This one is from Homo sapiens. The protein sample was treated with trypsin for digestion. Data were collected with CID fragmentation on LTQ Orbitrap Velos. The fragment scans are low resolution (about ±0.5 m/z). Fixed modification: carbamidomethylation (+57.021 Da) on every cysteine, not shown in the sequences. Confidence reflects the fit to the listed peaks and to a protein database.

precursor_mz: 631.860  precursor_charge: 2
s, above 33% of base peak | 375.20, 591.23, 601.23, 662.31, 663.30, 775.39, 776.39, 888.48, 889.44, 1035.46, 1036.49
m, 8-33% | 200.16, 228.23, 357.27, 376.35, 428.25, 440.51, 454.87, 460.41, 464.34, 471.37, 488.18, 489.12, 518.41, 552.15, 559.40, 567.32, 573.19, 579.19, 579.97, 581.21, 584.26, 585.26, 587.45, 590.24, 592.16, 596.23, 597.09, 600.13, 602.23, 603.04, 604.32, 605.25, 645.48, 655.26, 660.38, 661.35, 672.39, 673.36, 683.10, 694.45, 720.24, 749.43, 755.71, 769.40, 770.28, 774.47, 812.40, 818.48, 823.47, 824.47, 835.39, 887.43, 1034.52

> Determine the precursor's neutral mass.
The m/z less the proton mass (1.00728), all multiplied by 2, is 1261.705 Da.

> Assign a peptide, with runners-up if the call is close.
1. NLFILAYNYK[Label:2H(4)]	0.99

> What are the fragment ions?
  428.25 y3
  591.23 y4
  662.31 y5
  775.39 y6
  888.48 y7
  1035.46 y8
  518.41 y8++
  228.23 b2
  375.20 b3
  488.18 b4
  601.23 b5
  672.39 b6
  835.39 b7
  584.26 b5-NH3
  200.16 a2
  376.35 b3 isotope
  592.16 y4 isotope
  602.23 b5 isotope
  663.30 y5 isotope
  776.39 y6 isotope
  889.44 y7 isotope
  1036.49 y8 isotope

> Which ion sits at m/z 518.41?
The identity of the m/z 518.41 peak is y8++: the last 8 residues (FILAYNYK), charge 2+.